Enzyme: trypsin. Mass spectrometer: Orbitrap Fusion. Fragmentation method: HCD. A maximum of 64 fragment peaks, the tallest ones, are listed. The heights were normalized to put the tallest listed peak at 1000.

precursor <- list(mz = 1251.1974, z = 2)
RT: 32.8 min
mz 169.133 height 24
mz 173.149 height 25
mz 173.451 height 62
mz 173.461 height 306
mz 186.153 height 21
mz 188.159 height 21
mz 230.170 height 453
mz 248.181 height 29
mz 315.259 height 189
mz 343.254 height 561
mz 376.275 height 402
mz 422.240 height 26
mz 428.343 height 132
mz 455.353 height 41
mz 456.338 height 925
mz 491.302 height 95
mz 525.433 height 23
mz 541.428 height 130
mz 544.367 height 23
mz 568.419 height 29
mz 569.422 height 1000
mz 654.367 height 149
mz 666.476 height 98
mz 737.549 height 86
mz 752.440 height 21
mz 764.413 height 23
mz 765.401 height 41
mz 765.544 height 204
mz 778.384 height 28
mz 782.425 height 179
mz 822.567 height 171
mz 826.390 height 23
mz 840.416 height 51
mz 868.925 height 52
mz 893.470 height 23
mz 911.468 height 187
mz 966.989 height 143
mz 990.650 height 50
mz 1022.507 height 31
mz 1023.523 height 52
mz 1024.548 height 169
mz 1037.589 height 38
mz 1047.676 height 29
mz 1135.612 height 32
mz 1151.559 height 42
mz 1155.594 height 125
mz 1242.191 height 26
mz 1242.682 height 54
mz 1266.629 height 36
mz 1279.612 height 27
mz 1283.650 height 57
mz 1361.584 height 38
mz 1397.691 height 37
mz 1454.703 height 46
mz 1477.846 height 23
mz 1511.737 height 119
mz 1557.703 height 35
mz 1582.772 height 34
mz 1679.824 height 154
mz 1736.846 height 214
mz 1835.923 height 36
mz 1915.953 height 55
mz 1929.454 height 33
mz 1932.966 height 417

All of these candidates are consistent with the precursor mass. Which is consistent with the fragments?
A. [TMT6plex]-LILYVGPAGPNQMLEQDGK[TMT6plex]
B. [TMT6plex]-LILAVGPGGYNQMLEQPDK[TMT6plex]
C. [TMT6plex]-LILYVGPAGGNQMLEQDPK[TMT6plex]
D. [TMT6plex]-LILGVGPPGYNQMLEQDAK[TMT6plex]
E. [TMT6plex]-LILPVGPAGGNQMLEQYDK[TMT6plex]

Candidate E, [TMT6plex]-LILPVGPAGGNQMLEQYDK[TMT6plex]. The counts of b and y ions that match are 7 for A, 8 for B, 7 for C, 7 for D and 29 for E.

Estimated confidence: 0.99
Annotated peaks: b3 (569.422) | b2 (456.338) | b1 (343.254) | tag ion (230.170) | y16 (1932.966) | y1 (376.275) | y14 (1736.846) | b5 (765.544) | a1 (315.259) | y5 (911.468) | y4 (782.425) | b6 (822.567) | y6 (1024.548) | y13 (1679.824) | y3 (654.367) | y16^2 (966.989) | a2 (428.343) | a3 (541.428) | y7 (1155.594) | y11 (1511.737) | b4 (666.476) | y2 (491.302) | a5 (737.549) | y8 (1283.650) | y16-NH3 (1915.953) | precursor-NH3^2 (1242.682) | y14^2 (868.925) | y17^2 (1023.523) | y13^2 (840.416) | b8 (990.650) | y10 (1454.703) | y4-NH3 (765.401) | y9 (1397.691) | y15 (1835.923) | y8-NH3 (1266.629) | y12 (1582.772) | b9 (1047.676) | int. PVGPA (422.240) | precursor-H2O^2 (1242.191) | y4-H2O (764.413) | b13 (1477.846)